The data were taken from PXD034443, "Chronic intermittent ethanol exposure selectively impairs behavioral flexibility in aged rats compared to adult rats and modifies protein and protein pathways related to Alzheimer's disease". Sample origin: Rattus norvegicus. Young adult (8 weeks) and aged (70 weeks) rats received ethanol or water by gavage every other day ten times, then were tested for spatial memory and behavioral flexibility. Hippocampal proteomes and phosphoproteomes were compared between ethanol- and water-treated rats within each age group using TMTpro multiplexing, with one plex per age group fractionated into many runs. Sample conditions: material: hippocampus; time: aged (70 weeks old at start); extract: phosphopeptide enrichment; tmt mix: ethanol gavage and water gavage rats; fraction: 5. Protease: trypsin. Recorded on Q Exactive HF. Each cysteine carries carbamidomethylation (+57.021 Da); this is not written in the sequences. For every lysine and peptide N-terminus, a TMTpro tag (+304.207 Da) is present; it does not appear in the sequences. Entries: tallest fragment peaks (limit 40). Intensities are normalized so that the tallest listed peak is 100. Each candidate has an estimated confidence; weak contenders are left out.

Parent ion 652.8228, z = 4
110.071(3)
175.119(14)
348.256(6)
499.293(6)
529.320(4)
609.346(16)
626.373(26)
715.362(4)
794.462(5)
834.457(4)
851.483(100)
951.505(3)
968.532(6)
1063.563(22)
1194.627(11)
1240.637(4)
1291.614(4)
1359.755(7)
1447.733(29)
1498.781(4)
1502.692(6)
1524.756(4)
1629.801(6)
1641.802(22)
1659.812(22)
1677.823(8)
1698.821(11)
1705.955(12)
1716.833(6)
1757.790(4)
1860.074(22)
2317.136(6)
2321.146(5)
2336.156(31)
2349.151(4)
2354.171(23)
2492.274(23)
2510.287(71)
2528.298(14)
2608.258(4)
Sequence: GHAGGQRPEPSS(+79.97)PDGPAPPTRR
Conf.: favoured, 80%
Runners-up: GHAGGQRPEPS(+79.97)SPDGPAPPTRR - outside chance, 5%
These differ only in where the modification sits.
Protein match: GTP-binding protein REM 2 (Rem2, Q9WTY2); Organism: Rattus norvegicus
Interpreted peaks, assuming the first: y1 175.119; y4 529.320; y5 626.373; y7 794.462; y8 851.483; y10 1063.563; b2 499.293; b7 968.532; b9 1194.627; b14 1757.790; y8-NH3 834.457; b4-H2O 609.346; b7-NH3 951.505; b12-H3PO4 1447.733; b14-H3PO4 1659.812; b15-H3PO4 1716.833; precursor 2608.258; immonium H 110.071